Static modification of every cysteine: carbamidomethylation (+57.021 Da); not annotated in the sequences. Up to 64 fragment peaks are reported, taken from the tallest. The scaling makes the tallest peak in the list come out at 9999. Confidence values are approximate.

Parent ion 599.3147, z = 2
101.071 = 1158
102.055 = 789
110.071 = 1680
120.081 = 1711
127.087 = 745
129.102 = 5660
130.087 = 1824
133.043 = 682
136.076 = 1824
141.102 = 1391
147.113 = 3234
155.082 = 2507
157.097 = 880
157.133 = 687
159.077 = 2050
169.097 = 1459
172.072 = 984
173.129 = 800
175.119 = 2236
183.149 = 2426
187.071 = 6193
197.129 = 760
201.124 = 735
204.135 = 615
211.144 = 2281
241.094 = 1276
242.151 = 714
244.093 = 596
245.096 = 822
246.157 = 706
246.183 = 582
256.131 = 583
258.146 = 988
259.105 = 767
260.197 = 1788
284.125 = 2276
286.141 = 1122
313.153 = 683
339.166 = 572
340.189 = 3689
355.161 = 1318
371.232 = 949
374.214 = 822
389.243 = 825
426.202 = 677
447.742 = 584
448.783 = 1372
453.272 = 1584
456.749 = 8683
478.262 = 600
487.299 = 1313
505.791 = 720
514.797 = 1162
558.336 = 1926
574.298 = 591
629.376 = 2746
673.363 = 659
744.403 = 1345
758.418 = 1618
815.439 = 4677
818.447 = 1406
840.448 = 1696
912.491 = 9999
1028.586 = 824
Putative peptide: DAVPGEAALQAR 0.99
Theoretical neutral mass: 1196.6149 Da
Mass error: -0.1 ppm
Matched intensity: 51%
Bond coverage: 10 of 11
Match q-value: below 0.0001
Protein's organism: Homo sapiens
Precursor neutral mass: 1196.615 Da
Assignments: 175.12 [y1] | 246.16 [y2] | 374.21 [y3] | 487.30 [y4] | 558.34 [y5] | 629.38 [y6] | 758.42 [y7] | 815.44 [y8] | 912.49 [y9] | 456.75 [y9++] | 187.07 [b2] | 286.14 [b3] | 447.74 [y9-H2O++] | 159.08 [a2] | 258.15 [a3] | 127.09 [internal PG-CO] | 155.08 [internal PG] | 197.13 [internal VP] | 242.15 [internal LQ] | 284.13 [internal PGE] | 355.16 [internal PGEA] | 426.20 [internal PGEAA] | 101.07 [immonium Q] | 102.06 [immonium E]

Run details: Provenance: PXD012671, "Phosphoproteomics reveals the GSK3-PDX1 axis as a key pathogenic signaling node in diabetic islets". Organisms in this study: Homo sapiens and Mus musculus. Protein digestion was performed with trypsin. Run on Q Exactive, fragmented with HCD.